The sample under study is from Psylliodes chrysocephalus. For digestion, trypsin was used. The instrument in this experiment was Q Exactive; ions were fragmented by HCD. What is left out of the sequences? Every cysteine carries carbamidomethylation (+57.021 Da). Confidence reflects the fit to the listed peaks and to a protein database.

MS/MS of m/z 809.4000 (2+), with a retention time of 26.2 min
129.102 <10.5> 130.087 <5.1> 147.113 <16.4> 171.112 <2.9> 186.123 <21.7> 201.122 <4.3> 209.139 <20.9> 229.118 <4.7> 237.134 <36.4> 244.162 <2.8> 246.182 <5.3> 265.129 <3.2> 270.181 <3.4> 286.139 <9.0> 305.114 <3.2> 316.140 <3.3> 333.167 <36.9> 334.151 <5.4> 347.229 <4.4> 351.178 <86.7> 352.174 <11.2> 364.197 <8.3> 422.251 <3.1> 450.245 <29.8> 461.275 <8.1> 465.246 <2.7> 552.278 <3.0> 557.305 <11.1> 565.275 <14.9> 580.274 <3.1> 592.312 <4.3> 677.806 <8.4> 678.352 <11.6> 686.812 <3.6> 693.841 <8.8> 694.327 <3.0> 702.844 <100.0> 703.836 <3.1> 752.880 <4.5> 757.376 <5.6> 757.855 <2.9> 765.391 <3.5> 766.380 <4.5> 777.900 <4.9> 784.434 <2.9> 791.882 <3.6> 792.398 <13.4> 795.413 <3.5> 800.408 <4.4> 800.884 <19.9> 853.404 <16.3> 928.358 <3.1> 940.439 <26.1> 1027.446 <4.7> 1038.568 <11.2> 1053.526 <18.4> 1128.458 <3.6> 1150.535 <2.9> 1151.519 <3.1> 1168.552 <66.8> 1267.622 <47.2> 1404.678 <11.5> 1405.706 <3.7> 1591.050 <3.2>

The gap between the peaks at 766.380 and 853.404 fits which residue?
The residue mass of serine (S) is 87.032, which matches the gap of 87.024.

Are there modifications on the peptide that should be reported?
No modifications to list.

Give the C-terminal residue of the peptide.
Lysine [K].

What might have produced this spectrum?
1) NVHVDLSSSSMNTVK [99%]

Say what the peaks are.
702.844 y13^2, 351.178 b3, 1168.552 y11, 1267.622 y12, 333.167 b3-18, 237.134 internal VH, 450.245 b4, 940.439 y9, 186.123 a2, 209.139 internal VH-28, 800.884 precursor-17^2, 1053.526 y10, 147.113 y1, 853.404 y8, 565.275 b5, 678.352 b6, 1404.678 y13, 129.102 y1-18, 693.841 y13-18^2, 677.806 b13-18^2, 461.275 y4, 334.151 b3-17, 246.182 y2, 130.087 y1-17, 229.118 internal DL, 766.380 y7, 347.229 y3, 201.122 internal LS, 592.312 y5, 686.812 b13^2, 765.391 b7, 422.251 a4, 1151.519 y11-17, 694.327 y13-17^2, 1150.535 y11-18, 465.246 internal HVDL

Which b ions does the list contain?
b3, b4, b5, b6, b7 and b13.

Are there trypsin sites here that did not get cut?
It has none.